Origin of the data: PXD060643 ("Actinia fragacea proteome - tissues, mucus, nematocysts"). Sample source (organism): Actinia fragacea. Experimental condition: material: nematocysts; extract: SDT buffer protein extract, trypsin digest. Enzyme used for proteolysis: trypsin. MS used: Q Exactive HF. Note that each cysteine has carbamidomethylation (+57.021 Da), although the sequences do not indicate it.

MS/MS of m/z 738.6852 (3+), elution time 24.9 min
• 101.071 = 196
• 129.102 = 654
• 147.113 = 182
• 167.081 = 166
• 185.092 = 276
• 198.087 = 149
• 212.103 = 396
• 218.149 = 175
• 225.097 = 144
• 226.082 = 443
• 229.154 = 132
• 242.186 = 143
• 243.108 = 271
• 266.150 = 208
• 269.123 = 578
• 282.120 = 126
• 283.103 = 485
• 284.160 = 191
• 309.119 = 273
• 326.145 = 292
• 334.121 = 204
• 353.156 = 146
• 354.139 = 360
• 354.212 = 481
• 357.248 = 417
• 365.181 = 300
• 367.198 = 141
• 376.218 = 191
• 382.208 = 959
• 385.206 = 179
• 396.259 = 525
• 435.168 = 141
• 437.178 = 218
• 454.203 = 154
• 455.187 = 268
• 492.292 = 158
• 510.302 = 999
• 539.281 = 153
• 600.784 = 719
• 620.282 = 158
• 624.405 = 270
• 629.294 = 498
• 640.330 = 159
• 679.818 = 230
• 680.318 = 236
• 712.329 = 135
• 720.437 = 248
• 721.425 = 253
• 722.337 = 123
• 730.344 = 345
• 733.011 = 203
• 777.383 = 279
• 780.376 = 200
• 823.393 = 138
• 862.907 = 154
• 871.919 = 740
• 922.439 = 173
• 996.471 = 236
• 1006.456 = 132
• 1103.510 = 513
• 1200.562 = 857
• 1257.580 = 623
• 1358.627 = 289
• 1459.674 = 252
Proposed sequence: QNGATPSVTTGPPNDHTYGTAK (confidence 0.99)
Chemical formula: C93H144N28O35; Share of listed intensity explained: 62%; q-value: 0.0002; Source protein: MAM and LDL-receptor class A domain-containing protein 2-like (LOC116297172, A0A6P8I808); Residues: 2068-2089; Residues whose order the peaks leave open: Q1-N2, G3-A4, S7-V8, N14-D15, G19-T20
Identified fragments:
ion	m/z
a1	101.071
y1-H2O	129.102
y1	147.113
int(PS-H2O)	167.081
int(PS)	185.092
int(PN)	212.103
y2	218.149
b2-H2O	225.097
b2-NH3	226.082
b2	243.108
int(PSV-H2O)	266.150
b3-H2O	282.120
b3-NH3	283.103
int(PSV)	284.160
b4-H2O	353.156
b4-NH3	354.139
y4	376.218
int(TPSV)	385.206
b5-H2O	454.203
b5-NH3	455.187
y5	539.281
y11++	600.784
y12++	629.294
y6	640.330
y13++	679.818
y13++ iso1	680.318
y14++	730.344
precursor-NH3+++	733.011
y7	777.383
y16++	823.393
y17-H2O++	862.907
y17++	871.919
y18++	922.439
b11-H2O	996.471
y9	1006.456
y10	1103.510
y11	1200.562
y12	1257.580
y13	1358.627
y14	1459.674